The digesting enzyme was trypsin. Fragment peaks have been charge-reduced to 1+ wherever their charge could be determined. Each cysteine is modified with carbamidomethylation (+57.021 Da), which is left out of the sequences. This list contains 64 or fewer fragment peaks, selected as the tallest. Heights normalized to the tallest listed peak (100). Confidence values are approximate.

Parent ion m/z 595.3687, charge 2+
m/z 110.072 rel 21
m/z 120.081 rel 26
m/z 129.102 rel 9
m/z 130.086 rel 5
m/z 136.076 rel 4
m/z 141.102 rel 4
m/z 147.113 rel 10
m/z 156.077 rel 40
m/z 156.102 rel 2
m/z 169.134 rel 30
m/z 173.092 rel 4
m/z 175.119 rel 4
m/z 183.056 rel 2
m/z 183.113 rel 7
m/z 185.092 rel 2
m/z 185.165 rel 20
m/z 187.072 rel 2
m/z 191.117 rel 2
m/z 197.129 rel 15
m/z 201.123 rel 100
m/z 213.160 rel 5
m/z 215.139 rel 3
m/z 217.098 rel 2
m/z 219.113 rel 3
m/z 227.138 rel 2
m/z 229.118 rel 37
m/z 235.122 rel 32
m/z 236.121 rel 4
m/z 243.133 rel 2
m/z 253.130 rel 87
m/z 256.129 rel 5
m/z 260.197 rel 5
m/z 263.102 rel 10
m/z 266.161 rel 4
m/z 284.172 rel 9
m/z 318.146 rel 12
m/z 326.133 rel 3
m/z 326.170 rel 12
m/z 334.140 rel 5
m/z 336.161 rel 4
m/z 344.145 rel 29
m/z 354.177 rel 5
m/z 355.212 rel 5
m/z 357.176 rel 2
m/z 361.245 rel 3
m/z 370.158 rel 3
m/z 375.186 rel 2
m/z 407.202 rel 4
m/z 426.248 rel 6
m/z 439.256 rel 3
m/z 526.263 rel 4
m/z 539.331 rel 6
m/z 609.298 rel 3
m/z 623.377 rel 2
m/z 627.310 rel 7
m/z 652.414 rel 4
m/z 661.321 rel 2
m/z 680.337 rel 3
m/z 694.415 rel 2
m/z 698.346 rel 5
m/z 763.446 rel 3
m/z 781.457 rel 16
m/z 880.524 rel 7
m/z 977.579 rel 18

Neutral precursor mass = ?
1188.723 Da, i.e. (m/z − 1.00728) × 2.

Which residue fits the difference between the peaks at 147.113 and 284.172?
The interval measures 137.059 and matches histidine (H), residue mass 137.059.

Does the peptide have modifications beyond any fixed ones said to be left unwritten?
None.

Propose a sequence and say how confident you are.
VLPVEILAAHK (high, 99%)

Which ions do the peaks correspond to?
110.072 -> immonium H; 129.102 -> y1-H2O; 130.086 -> y1-NH3; 147.113 -> y1; 185.165 -> a2; 213.160 -> b2; 266.161 -> y2-H2O; 284.172 -> y2; 355.212 -> y3; 426.248 -> y4; 539.331 -> y5; 652.414 -> y6; 763.446 -> y7-H2O; 781.457 -> y7; 880.524 -> y8; 977.579 -> y9